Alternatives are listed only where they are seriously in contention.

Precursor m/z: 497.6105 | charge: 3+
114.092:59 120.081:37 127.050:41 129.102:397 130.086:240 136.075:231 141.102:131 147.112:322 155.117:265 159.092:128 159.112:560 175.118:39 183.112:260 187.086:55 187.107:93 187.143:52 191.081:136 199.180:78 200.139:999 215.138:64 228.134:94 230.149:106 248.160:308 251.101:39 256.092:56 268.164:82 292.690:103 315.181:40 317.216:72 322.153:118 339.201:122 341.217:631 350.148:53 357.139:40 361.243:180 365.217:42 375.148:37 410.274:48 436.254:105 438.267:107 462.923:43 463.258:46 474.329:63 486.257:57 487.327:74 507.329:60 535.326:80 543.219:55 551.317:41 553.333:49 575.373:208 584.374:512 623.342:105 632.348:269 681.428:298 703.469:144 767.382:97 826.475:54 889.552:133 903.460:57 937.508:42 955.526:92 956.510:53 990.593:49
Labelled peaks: 147.112 = y1; 248.160 = y2; 361.243 = y3; 474.329 = y4; 575.373 = y5; 703.469 = y6; 889.552 = y7; 990.593 = y8; 632.348 = y11²⁺; 228.134 = b2; 129.102 = y1-H2O; 130.086 = y1-NH3; 230.149 = y2-H2O; 551.317 = y9-H2O²⁺; 623.342 = y11-H2O²⁺; 200.139 = a2; 375.148 = int. GSET; 159.092 = imm. W
Plausible peptides:
  NIGSETWKTIITK, 0.99
Modified residues: none; Molecular formula: C67H111N17O21; Monoisotopic mass: 1489.8140 Da; Error: -2.9 ppm; Explained intensity: 41%; Bond coverage: 9 of 12; Protein match: Interleukin-13 receptor subunit alpha-2 (IL13RA2, Q14627); Residues: 75-87; Neutral mass: 1489.810 Da; Stretches of unproven order: N1-I2, G3-E5

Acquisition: In terms of species, the sample is from Homo sapiens. Cleavage enzyme: trypsin. Dissociation method: HCD.